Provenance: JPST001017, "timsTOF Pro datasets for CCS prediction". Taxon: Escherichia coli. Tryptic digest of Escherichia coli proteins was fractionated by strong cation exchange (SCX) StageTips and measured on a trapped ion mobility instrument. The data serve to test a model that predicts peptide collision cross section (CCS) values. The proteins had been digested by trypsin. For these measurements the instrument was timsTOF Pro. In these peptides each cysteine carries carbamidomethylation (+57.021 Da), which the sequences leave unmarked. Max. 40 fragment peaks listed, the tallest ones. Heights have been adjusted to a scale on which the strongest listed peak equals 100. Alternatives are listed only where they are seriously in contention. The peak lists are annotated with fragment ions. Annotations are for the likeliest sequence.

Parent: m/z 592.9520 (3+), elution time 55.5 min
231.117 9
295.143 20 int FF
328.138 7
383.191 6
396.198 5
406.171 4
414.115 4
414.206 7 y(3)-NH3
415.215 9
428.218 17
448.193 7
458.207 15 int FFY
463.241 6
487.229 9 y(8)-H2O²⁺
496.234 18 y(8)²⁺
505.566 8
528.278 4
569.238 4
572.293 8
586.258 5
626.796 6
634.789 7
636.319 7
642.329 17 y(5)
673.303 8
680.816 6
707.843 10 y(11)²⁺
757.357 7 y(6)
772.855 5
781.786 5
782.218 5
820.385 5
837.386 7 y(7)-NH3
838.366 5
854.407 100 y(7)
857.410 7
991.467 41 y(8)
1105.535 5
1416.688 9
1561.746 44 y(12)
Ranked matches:
1. SQFFYIHPDNPQQR	near certain
Modified residues: none
Elemental formula: C81H113N23O23
Calculated mass: 1775.8380 Da
Mass error: -2.1 ppm
Backbone bonds with an ion: 6 of 13
Protein match: Uncharacterized protein YciO (yciO, P0AFR4)
Protein's organism: Escherichia coli
Order not fixed by the main ion series: S1-Q2, F4-I6, N10-R14